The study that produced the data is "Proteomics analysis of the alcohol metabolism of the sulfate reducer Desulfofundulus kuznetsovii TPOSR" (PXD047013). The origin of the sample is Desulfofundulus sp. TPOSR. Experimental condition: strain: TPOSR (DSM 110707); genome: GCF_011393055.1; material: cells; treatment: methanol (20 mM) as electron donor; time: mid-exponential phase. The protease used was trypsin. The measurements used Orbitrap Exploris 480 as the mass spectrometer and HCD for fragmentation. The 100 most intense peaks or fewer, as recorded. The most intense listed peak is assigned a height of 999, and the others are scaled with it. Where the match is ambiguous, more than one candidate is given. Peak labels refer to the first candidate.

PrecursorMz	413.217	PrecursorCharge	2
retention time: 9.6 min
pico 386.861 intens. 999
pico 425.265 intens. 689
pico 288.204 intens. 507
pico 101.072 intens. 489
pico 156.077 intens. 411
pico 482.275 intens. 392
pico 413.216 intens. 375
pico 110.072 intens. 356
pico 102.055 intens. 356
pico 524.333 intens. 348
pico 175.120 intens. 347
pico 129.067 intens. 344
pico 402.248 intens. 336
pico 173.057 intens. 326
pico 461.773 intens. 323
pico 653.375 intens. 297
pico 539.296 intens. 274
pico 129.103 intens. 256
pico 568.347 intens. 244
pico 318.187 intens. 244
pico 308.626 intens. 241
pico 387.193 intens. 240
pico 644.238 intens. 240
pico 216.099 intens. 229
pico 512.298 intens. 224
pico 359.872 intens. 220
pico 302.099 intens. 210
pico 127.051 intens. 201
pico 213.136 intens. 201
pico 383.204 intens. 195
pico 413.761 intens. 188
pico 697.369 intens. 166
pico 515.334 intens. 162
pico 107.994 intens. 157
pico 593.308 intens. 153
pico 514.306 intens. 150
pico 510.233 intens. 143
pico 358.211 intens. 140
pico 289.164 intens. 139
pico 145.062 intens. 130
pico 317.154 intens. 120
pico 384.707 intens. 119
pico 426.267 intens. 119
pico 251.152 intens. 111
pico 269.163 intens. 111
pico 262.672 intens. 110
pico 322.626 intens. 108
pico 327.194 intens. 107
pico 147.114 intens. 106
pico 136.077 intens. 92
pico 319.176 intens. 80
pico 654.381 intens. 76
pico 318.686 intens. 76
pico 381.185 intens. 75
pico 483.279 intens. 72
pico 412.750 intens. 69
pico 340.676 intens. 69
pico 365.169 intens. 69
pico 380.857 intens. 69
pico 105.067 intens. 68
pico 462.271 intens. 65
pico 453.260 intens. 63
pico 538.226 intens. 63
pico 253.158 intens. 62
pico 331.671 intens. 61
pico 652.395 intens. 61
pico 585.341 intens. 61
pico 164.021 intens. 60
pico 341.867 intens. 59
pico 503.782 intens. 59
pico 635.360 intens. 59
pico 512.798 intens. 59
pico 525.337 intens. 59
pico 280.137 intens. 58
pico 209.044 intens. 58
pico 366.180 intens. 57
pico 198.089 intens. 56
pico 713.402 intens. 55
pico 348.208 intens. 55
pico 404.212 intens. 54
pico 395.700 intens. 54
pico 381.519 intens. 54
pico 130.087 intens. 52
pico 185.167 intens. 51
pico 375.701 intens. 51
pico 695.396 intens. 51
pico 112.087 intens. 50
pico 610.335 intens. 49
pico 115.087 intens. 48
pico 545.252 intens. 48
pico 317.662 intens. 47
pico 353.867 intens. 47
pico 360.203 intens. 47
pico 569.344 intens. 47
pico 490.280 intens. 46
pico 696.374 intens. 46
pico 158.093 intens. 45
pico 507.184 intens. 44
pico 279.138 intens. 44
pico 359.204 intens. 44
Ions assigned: immonium E (102.055) | immonium H (110.072) | immonium R-NH3 (112.087) | a2+ (145.062) | y1-NH3+ (158.093) | b2+ (173.057) | y1+ (175.120) | y4++ (262.672) | y2+ (288.204) | b3+ (302.099) | b6-H2O++ (317.154) | y5-H2O++ (318.187) | y5-H2O++ iso1 (318.686) | y5++ (327.194) | internal-EVH (366.180) | y6-H2O++ (375.701) | y6++ (384.707) | p-H2O++ (404.212) | p++ (413.216) | y3+ (425.265) | y3+ iso1 (426.267) | a5+ (510.233) | y4+ (524.333) | y4+ iso1 (525.337) | b5+ (538.226) | y5-H2O+ (635.360) | y5+ (653.375) | y5+ iso1 (654.381)
Assignment: GDEVHLR [very high, 99%]
Modified residues: none
Elemental formula: C34H56N12O12
Theoretical neutral mass: 824.4141 Da
Backbone bonds with an ion: 6 of 6
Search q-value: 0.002
Source protein: Iron-only hydrogenase maturation protein HydE (SAMN02745219_01260, A0A1M6ENJ0)
Measured neutral mass: 824.419 Da
Cleavage: one end was not made by the enzyme